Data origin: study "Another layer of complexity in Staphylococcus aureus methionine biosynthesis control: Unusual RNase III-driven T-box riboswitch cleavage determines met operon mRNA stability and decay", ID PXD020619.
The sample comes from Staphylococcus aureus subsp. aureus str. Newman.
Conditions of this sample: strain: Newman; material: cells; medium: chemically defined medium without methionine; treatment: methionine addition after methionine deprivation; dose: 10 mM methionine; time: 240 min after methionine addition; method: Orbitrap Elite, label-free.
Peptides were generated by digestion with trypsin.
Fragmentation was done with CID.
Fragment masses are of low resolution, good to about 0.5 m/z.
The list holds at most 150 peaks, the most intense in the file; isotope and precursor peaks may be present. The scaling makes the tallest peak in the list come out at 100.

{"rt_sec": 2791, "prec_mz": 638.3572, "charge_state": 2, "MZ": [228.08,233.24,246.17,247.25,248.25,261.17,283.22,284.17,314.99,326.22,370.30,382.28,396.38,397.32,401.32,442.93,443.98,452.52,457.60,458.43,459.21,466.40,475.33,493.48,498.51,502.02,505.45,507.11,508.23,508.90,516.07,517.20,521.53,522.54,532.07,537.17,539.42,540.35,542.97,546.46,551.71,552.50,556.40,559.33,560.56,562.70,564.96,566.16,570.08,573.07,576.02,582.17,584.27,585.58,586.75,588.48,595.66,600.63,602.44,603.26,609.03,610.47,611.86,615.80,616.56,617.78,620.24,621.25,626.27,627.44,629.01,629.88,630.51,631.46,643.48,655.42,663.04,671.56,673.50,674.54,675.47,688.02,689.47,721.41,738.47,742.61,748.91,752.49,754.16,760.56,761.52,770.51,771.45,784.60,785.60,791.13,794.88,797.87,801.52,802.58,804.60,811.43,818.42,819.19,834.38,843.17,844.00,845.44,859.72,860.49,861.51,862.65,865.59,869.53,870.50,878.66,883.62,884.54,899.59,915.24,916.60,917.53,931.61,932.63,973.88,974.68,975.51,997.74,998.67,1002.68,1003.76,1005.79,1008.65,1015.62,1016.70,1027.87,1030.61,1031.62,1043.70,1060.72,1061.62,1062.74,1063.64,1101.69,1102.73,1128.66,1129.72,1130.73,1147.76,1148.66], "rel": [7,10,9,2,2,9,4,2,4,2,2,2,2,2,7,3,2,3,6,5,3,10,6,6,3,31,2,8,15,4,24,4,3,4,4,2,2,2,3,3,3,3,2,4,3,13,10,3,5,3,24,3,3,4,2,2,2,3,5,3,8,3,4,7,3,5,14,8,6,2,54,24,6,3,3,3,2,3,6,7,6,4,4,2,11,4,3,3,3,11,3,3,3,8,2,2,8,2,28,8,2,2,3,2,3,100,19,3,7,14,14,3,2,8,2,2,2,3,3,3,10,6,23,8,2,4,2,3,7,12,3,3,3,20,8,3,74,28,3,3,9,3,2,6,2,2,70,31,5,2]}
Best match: FLVDREGNVVK
Certainty: confident, 99%
Chemical formula: C57H94N16O17; Calculated mass: 1274.6983 Da; Precursor error: +1.2 ppm; Bond coverage: 8 of 10; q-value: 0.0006; Protein: Glutathione peroxidase homolog BsaA (bsaA, P64290); Position in protein: 129-139; Protein's organism: Staphylococcus aureus
Ion assignments: 233.24 a2; 246.17 y2; 261.17 b2; 466.40 b8(2+); 475.33 b4; 516.07 b9(2+); 564.96 y10(2+); 629.01 prec-18(2+); 760.56 b6; 761.52 b6 isotope; 801.52 y7; 802.58 y7 isotope; 899.59 y8-17; 916.60 y8; 917.53 y8 isotope; 931.61 b8; 932.63 b8 isotope; 1015.62 y9; 1016.70 y9 isotope; 1030.61 b9; 1031.62 b9 isotope; 1129.72 b10; 1130.73 b10 isotope